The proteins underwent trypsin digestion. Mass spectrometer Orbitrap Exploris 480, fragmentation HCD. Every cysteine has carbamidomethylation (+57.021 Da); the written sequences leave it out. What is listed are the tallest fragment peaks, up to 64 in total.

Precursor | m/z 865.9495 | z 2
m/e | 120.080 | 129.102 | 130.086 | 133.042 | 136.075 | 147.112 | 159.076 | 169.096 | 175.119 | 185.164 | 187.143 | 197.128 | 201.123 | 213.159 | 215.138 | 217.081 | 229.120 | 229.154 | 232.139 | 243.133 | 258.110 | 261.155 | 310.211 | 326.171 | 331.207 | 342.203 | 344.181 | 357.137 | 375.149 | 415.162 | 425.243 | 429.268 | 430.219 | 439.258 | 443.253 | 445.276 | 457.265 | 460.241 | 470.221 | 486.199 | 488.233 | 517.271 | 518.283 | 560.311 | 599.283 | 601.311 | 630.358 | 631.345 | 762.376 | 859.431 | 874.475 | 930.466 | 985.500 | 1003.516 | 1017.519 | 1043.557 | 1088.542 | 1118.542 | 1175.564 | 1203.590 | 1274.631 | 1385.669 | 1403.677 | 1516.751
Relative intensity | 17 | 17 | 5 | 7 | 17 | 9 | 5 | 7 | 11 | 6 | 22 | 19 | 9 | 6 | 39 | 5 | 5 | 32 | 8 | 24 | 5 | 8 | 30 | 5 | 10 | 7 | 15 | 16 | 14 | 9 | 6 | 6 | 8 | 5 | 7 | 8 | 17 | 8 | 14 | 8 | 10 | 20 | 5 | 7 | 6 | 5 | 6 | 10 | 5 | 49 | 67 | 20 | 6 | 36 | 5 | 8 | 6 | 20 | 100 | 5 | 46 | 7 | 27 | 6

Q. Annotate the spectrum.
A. F immonium (120.08), y1 (175.12), a2 (187.14), b2-H2O (197.13), internal EV-CO (201.12), b2 (215.14), internal EV (229.12), y2 (232.14), internal IE (243.13), b3-H2O (310.21), internal TIE-H2O (326.17), y3 (331.21), internal IEV (342.20), internal TIE (344.18), a4 (429.27), b4-H2O (439.26), b4 (457.27), y5 (517.27), y6 (630.36), y8 (874.48), y9-H2O (985.50), y9 (1003.52), y10 (1118.54), y11 (1175.56), y12 (1274.63), y13-H2O (1385.67), y13 (1403.68), y14 (1516.75)

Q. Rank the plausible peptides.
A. LTIEVGDEPFIGEVGR
Estimated confidence: 99%
Competing matches: -
Another precursor seems to contribute: ASDTIISAASCTTNCLAPMADALNK (3+), giving y1 (147.11), b2 (159.08), y2 (261.16), b4 (375.15), y4 (445.28), b5 (488.23), y7 (762.38), y8 (859.43), y9 (930.47), y10 (1043.56)